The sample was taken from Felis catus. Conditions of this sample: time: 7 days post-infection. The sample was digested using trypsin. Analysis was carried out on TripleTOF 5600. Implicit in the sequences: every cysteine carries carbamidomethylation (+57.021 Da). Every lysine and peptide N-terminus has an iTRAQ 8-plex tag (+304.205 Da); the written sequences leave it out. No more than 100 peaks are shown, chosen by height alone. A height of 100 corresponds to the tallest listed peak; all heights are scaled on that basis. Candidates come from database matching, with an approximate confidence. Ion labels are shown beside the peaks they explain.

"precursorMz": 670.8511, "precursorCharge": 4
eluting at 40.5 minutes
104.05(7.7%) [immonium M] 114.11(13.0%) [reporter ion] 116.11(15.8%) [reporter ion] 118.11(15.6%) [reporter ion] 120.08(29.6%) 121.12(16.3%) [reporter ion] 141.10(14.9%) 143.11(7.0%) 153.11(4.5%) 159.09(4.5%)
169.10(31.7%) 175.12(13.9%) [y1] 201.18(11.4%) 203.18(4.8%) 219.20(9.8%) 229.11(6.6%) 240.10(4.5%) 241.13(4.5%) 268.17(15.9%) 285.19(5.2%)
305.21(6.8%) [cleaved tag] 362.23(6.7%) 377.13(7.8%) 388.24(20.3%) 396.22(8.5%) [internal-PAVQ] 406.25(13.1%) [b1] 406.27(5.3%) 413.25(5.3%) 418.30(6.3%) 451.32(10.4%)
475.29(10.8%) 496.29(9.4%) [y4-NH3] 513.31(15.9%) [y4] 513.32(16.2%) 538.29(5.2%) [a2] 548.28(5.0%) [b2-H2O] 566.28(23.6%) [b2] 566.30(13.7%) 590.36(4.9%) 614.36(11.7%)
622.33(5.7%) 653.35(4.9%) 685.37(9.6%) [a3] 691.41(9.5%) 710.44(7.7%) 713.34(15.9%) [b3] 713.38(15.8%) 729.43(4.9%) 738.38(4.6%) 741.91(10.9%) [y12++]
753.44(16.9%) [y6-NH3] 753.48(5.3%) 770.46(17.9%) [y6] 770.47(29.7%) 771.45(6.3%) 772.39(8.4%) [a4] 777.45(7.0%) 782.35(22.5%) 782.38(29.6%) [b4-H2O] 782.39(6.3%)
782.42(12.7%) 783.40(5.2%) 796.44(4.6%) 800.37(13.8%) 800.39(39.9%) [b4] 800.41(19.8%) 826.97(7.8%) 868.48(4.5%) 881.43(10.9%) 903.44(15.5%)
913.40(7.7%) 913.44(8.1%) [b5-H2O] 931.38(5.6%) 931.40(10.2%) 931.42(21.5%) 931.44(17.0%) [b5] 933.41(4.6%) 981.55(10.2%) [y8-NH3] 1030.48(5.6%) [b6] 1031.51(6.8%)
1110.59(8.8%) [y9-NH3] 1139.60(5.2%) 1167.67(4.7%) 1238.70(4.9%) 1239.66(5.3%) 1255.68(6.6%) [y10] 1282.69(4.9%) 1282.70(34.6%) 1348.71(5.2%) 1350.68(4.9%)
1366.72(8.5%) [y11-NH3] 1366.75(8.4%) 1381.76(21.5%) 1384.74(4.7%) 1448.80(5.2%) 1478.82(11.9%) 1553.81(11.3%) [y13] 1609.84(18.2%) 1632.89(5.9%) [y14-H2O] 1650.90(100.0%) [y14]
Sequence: TCFSMVPAVQQELDTRPQLR 0.99
Modified residues: only the fixed ones; Molecular formula: C108[13C]7H190N33[15N]O35S2; Monoisotopic mass: 2679.3779 Da; Precursor mass error: -1.0 ppm; Matched intensity: 42%; Cleavages seen: 12 of 19; Measured neutral mass: 2679.375 Da; Order not fixed by the main ion series: V9-Q10, Q11-D14, T15-R16, P17-L19